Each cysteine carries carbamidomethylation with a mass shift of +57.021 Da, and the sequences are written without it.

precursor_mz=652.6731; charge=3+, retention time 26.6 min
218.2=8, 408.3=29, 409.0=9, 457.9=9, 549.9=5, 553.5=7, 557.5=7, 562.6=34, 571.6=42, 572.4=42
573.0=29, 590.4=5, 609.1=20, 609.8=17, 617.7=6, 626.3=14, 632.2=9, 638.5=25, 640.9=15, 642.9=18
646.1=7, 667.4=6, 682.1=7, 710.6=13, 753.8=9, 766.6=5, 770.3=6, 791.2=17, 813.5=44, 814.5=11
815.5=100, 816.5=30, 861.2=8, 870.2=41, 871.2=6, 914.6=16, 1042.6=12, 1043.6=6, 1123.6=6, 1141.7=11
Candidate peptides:
- (carb)-SASSPKPDTKVPQATAEAK [0.40]
Precursor neutral mass: 1954.997 Da
Peak labels:
218.2 → y2
457.9 → y9^2+ or b9^2+
562.6 → b11-H2O^2+
571.6 → b11^2+
572.4 → y11^2+
590.4 → y6
609.8 → y18^3+
710.6 → b14-H2O^2+
770.3 → b15^2+
791.2 → y15^2+
813.5 → b8
814.5 → b8 13C
815.5 → y8
816.5 → y8 13C
861.2 → b17-H2O^2+
870.2 → b17^2+
914.6 → y9 or b9
1042.6 → b10 or y10
1123.6 → b11-H2O
1141.7 → b11

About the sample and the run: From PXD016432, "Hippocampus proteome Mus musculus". The sample comes from Mus musculus. The proteins were cleaved with trypsin. Instrument = Orbitrap Fusion ETD; fragmentation = CID. Low-resolution MS/MS; allow 0.5 m/z on fragment masses.